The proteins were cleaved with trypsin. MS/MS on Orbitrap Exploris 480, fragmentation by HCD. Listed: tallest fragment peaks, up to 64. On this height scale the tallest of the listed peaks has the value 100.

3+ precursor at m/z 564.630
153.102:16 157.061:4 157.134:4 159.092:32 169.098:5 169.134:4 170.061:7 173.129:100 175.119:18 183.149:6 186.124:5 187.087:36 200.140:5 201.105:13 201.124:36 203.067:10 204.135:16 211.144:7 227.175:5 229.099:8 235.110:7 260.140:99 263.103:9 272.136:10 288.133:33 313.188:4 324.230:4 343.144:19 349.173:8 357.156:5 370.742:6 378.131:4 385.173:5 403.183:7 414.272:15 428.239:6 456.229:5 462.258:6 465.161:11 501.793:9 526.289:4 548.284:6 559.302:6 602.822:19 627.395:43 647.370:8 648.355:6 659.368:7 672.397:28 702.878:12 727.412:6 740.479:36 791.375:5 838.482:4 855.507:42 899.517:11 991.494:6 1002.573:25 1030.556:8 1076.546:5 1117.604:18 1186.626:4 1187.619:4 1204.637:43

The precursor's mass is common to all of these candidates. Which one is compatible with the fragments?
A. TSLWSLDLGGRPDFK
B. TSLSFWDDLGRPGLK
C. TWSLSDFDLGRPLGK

C
The matched b and y ions number 5 for A, 5 for B and 15 for C.

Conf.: very strong
Identified fragments: 159.092 Imm-W, 173.129 int. SL-CO, 183.149 int. PL-CO, 186.124 y2-H2O+, 201.124 int. SL, 203.067 int. SD, 204.135 y2+, 211.144 int. PL, 235.110 int. DF-CO, 260.140 a2+, 263.103 int. DF, 288.133 b2+, 357.156 b3-H2O+, 370.742 y7++, 378.131 int. DFD, 403.183 int. SLSD, 414.272 y4+, 465.161 int. SDFD, 501.793 y9++, 559.302 y10++, 602.822 y11++, 627.395 y6+, 659.368 y12++, 702.878 y13++, 740.479 y7+, 838.482 y8-NH3+, 855.507 y8+, 1002.573 y9+, 1117.604 y10+, 1186.626 y11-H2O+, 1187.619 y11-NH3+, 1204.637 y11+